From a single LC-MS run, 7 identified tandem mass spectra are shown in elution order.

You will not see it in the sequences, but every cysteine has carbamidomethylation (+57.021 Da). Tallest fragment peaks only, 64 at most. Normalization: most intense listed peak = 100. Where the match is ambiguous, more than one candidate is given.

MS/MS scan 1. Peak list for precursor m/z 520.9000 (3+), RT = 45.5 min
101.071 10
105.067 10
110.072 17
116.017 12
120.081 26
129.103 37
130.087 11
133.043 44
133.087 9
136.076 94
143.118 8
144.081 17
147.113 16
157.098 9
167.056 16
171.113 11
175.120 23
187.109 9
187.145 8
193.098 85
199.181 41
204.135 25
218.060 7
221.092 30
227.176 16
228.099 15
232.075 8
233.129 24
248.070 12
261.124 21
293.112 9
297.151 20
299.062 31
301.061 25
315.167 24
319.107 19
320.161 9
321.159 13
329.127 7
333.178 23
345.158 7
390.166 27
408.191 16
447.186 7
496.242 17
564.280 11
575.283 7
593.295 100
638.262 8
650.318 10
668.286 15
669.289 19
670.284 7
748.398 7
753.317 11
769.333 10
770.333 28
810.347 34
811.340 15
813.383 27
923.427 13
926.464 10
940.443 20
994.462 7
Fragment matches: 129.103 -> y1-H2O+, 130.087 -> y1-NH3+, 133.043 -> imm. C(cam), 136.076 -> imm. Y, 143.118 -> LG-CO internal, 147.113 -> y1+, 171.113 -> LG internal, 187.109 -> y2-NH3+, 193.098 -> a2+, 204.135 -> y2+, 218.060 -> GC internal, 221.092 -> b2+, 232.075 -> CA internal, 233.129 -> PY-CO internal, 248.070 -> SC internal, 261.124 -> PY internal, 293.112 -> YE internal, 297.151 -> y5++, 315.167 -> y3-H2O+, 319.107 -> SCA internal, 320.161 -> b3+, 333.178 -> y3+, 345.158 -> CAL internal, 390.166 -> PYE internal, 447.186 -> PYEG internal, 496.242 -> y4+, 575.283 -> y5-H2O+, 593.295 -> y5+, 638.262 -> b6+, 810.347 -> y7+, 923.427 -> y8+, 994.462 -> y9+
Top hit: GYVSCALGCPYEGK
Certainty: 99%
Calculated mass: 1559.6749 Da; Intensity explained: 60%; Precursor neutral mass: 1559.678 Da

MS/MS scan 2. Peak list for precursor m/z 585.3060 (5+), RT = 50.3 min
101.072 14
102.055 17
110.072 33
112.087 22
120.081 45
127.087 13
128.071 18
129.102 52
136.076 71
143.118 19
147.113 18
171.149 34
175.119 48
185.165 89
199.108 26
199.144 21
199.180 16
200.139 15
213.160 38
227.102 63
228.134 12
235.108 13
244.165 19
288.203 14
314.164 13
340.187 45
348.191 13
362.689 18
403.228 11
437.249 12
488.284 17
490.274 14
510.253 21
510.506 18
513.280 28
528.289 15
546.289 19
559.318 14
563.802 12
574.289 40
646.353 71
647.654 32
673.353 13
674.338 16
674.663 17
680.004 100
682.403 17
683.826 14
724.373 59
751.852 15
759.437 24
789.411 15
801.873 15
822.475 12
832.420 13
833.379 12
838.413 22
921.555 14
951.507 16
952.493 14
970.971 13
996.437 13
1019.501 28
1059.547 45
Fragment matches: 102.055 -> imm. E, 110.072 -> imm. H, 112.087 -> imm. R-NH3, 136.076 -> imm. Y, 175.119 -> y1+, 185.165 -> a2+, 213.160 -> b2+, 314.164 -> y5++, 340.187 -> PEL internal, 348.191 -> LYA internal, 362.689 -> y6++, 437.249 -> PPNK internal, 574.289 -> PELYA internal, 647.654 -> y16+++, 673.353 -> PELYAV internal, 680.004 -> y17+++, 724.373 -> y6+, 751.852 -> y12++, 838.413 -> y7+, 970.971 -> y16++, 1019.501 -> y17++
Top hit: LVPELYAVPPNKVDEEYKNPHTVDR
Certainty: 90%
Calculated mass: 2921.4923 Da; Intensity explained: 45%; Precursor neutral mass: 2921.494 Da

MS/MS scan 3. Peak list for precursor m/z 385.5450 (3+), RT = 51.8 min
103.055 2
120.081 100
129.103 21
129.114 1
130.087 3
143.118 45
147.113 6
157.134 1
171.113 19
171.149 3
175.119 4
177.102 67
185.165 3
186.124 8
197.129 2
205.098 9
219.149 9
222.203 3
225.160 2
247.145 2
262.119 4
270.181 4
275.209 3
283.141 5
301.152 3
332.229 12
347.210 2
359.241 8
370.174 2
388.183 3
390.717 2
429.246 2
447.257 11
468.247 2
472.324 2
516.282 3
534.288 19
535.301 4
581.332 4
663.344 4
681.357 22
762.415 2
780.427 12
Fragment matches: 120.081 -> imm. F, 129.103 -> y1-H2O+, 130.087 -> y1-NH3+, 143.118 -> GI-CO internal, 147.113 -> y1+, 171.113 -> GI internal, 177.102 -> a2+, 186.124 -> GK internal, 205.098 -> b2+, 219.149 -> VF-CO internal, 247.145 -> VF internal, 262.119 -> b3+, 270.181 -> GIV internal, 275.209 -> y2+, 301.152 -> N[Deamidated]GK internal, 332.229 -> y3+, 388.183 -> SN[Deamidated]GK internal, 390.717 -> y7++, 429.246 -> y4-H2O+, 447.257 -> y4+, 516.282 -> y5-H2O+, 534.288 -> y5+, 663.344 -> y6-H2O+, 681.357 -> y6+, 762.415 -> y7-H2O+, 780.427 -> y7+
Top hit: GFGIVFSN[Deamidated]GKK
Certainty: 99%
Calculated mass: 1153.6132 Da; Intensity explained: 89%; Precursor neutral mass: 1153.613 Da

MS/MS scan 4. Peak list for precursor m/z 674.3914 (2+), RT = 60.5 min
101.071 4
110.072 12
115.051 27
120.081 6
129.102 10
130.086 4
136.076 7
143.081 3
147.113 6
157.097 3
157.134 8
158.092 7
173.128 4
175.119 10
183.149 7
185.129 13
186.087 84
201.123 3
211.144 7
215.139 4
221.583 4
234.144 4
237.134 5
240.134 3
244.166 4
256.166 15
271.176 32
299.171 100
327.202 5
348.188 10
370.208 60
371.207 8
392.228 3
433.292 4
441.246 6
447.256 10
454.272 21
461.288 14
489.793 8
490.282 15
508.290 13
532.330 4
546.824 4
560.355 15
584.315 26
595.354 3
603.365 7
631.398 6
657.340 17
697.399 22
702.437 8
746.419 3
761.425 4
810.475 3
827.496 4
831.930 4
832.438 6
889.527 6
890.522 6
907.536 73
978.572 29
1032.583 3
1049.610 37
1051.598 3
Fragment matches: 110.072 -> imm. H, 115.051 -> b1+, 129.102 -> y1-H2O+, 130.086 -> y1-NH3+, 143.081 -> AA internal, 147.113 -> y1+, 157.134 -> AI-CO internal, 158.092 -> a2+, 183.149 -> PI-CO internal, 185.129 -> AI internal, 186.087 -> b2+, 211.144 -> PI internal, 234.144 -> y2+, 237.134 -> HV internal, 240.134 -> AAP internal, 256.166 -> AIA internal, 271.176 -> a3+, 299.171 -> b3+, 327.202 -> AIAA internal, 348.188 -> y3+, 370.208 -> b4+, 441.246 -> b5+, 447.256 -> y4+, 454.272 -> y8++, 461.288 -> PILH internal, 489.793 -> y9++, 560.355 -> PILHV internal, 584.315 -> y5+, 697.399 -> y6+, 810.475 -> y7+, 889.527 -> y8-H2O+, 907.536 -> y8+, 978.572 -> y9+, 1032.583 -> y10-NH3+, 1049.610 -> y10+
Top hit: [Carbamyl]-AAIAAPILHVNSK
Certainty: 99%
Calculated mass: 1346.7670 Da; Intensity explained: 80%; Precursor neutral mass: 1346.768 Da

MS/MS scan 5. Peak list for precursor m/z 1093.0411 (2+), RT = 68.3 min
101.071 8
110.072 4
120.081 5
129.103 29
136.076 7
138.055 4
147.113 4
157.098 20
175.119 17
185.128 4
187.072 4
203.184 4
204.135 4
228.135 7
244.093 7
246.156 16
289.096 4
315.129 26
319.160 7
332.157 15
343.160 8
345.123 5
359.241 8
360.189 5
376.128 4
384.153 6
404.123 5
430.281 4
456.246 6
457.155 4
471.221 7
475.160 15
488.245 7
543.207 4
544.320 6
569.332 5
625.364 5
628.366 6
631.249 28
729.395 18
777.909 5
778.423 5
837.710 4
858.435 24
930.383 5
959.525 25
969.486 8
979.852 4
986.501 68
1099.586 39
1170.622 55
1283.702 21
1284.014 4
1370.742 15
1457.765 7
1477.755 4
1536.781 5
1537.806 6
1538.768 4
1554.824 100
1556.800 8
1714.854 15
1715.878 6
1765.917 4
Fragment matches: 101.071 -> imm. Q, 129.103 -> a1+, 157.098 -> b1+, 175.119 -> y1+, 185.128 -> LA internal, 187.072 -> AD internal, 228.135 -> b2+, 244.093 -> DQ internal, 246.156 -> y2+, 289.096 -> QC internal, 315.129 -> ADQ internal, 343.160 -> b3+, 345.123 -> CPS internal, 359.241 -> y3+, 404.123 -> DQC internal, 430.281 -> y4+, 456.246 -> PSSLA internal, 471.221 -> b4+, 475.160 -> ADQC internal, 544.320 -> y5+, 569.332 -> PSSLAI internal, 631.249 -> b5+, 729.395 -> y7+, 777.909 -> y15++, 858.435 -> y8+, 969.486 -> y9-NH3+, 986.501 -> y9+, 1099.586 -> y10+, 1170.622 -> y11+, 1283.702 -> y12+, 1370.742 -> y13+, 1457.765 -> y14+, 1537.806 -> y15-NH3+, 1554.824 -> y15+, 1714.854 -> y16+
Top hit: [Carbamyl]-IADQCPSSLAIQENANALAR
Certainty: 99%
Calculated mass: 2184.0593 Da; Intensity explained: 78%; Precursor neutral mass: 2184.068 Da

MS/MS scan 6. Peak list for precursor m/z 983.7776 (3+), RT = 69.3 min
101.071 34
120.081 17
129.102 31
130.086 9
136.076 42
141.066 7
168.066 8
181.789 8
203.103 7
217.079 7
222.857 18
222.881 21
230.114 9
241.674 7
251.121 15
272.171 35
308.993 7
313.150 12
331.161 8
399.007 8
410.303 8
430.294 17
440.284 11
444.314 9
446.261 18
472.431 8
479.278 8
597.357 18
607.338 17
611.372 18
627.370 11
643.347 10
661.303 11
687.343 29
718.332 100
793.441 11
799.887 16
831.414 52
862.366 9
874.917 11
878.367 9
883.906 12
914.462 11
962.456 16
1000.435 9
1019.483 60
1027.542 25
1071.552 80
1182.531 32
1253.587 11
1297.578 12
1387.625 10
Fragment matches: 101.071 -> imm. Q, 136.076 -> imm. Y, 203.103 -> b2+, 230.114 -> TQ internal, 272.171 -> y2+, 313.150 -> b3-H2O+, 331.161 -> b3+, 661.303 -> y5+, 718.332 -> y6+, 831.414 -> y7+, 883.906 -> b15++, 962.456 -> y8+, 1000.435 -> y17++, 1019.483 -> y9+, 1182.531 -> y10+, 1297.578 -> y11+, 1387.625 -> b12+
Top hit: TTQLTQYLHEDGYTDYGMIGCTQPR at M+1
Certainty: 90%
Calculated mass: 2947.3117 Da; Intensity explained: 47%; Precursor neutral mass: 2948.311 Da (M+1 peak)

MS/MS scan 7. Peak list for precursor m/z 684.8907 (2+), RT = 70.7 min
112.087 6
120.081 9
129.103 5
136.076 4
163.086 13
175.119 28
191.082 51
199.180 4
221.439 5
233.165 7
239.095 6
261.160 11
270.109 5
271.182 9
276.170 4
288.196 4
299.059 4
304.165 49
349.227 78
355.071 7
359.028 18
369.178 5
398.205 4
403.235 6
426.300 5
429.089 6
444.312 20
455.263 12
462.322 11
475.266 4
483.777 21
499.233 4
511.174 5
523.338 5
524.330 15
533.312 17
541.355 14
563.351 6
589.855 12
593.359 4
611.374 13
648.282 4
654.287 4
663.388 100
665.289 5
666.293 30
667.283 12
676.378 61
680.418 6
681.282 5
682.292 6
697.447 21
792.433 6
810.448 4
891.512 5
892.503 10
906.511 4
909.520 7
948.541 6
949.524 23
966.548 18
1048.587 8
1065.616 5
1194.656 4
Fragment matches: 112.087 -> imm. R-NH3, 120.081 -> imm. F, 163.086 -> a1+, 175.119 -> y1+, 191.082 -> b1+, 270.109 -> GPD internal, 276.170 -> a2+, 304.165 -> b2+, 349.227 -> y6++, 369.178 -> VGPD internal, 403.235 -> b3+, 455.263 -> y8++, 475.266 -> y9-NH3++, 483.777 -> y9++, 524.330 -> y4-NH3+, 533.312 -> y10++, 541.355 -> y4+, 589.855 -> y11++, 676.378 -> prec-NH3++, 680.418 -> y6-NH3+, 697.447 -> y6+, 891.512 -> y8-H2O+, 892.503 -> y8-NH3+, 909.520 -> y8+, 948.541 -> y9-H2O+, 949.524 -> y9-NH3+, 966.548 -> y9+, 1048.587 -> y10-NH3+, 1065.616 -> y10+, 1194.656 -> b11+
Top hit: [Carbamyl]-FLVGPDGVPLRR
Certainty: 99%
Calculated mass: 1367.7674 Da; Intensity explained: 60%; Precursor neutral mass: 1367.767 Da

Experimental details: Species: Homo sapiens. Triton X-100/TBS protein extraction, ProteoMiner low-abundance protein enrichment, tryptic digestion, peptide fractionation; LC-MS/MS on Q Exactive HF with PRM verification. The sample: material: liver tissue; method: LC-MS/MS, Q Exactive HF. Digest: trypsin. Fragmentation | HCD.